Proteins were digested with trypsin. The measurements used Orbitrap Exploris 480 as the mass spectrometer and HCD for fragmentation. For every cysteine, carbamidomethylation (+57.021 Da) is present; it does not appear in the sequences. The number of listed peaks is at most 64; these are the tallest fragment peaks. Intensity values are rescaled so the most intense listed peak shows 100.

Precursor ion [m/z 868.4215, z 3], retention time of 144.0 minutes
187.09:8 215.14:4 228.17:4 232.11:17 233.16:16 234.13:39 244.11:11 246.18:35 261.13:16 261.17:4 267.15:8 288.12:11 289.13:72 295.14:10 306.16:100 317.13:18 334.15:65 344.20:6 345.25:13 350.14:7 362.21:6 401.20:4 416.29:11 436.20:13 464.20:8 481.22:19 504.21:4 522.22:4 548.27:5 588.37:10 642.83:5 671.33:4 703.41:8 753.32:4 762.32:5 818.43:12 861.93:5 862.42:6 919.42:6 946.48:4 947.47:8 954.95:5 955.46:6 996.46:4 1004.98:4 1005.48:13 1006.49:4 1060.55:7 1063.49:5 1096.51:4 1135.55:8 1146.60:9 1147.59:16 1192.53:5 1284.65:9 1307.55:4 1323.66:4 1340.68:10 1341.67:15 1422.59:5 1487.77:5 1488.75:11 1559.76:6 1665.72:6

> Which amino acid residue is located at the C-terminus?
K, lysine.

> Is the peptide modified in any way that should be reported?
Yes, deamidation on N16.

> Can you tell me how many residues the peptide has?
23 residues.

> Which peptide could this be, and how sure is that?
1) WFFLTADYAFGHSLEN(+0.98)DTAAVVK (0.99)

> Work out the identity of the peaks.
a2 at 306.16; b2 at 334.15; y2 at 246.18; b3 at 481.22; y11 at 1147.59; y13 at 1341.67; y19^2 at 1005.48; y3 at 345.25; y8 at 818.43; y4 at 416.29; y14 at 1488.75; int(TAD) at 288.12; y6 at 588.37; int(FF) at 295.14; y12 at 1284.65; y21^2 at 1135.55; y7 at 703.41; int(FF-CO) at 267.15; y9 at 947.47; int(ADY) at 350.14; y10 at 1060.55; precursor-H2O^3 at 862.42; y18^2 isotope at 955.46; y15 at 1559.76; int(FLT) at 362.21; y17^2 at 919.42; int(FLT-H2O) at 344.20; y12^2 at 642.83; y16^2 at 861.93; y18^2 at 954.95; y13-H2O at 1323.66; y13^2 at 671.33; y2-H2O at 228.17; int(LT) at 215.14; y19-H2O^2 at 996.46; y8-NH3^2 at 401.20

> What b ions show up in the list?
b2 and b3.